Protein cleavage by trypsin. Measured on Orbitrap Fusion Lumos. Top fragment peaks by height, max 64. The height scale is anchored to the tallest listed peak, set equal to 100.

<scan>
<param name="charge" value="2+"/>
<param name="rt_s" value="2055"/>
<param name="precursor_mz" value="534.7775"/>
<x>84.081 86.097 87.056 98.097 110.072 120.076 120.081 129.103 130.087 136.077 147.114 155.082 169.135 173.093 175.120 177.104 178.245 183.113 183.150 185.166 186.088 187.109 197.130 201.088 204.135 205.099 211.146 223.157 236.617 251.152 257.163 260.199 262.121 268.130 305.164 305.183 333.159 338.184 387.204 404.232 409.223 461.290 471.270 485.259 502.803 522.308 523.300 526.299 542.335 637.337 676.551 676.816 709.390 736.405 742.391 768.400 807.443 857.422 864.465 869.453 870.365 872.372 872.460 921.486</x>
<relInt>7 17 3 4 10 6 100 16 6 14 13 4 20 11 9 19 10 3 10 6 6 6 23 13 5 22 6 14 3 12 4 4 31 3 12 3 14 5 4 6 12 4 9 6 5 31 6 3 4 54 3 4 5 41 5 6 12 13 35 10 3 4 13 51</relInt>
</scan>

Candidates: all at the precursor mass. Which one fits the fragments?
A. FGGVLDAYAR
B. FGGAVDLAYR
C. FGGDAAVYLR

B, peptide FGGAVDLAYR. The number of matched b and y ions is 7 for A, 12 for B and 6 for C.

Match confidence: 0.99
Ions assigned: 86.097: L/I immonium | 120.081: F immonium | 136.077: Y immonium | 175.120: y_1+ | 177.104: a_2+ | 186.088: GGA internal | 205.099: b_2+ | 262.121: b_3+ | 305.164: a_4+ | 333.159: b_4+ | 338.184: y_2+ | 409.223: y_3+ | 522.308: y_4+ | 637.337: y_5+ | 736.405: y_6+ | 807.443: y_7+ | 864.465: y_8+ | 921.486: y_9+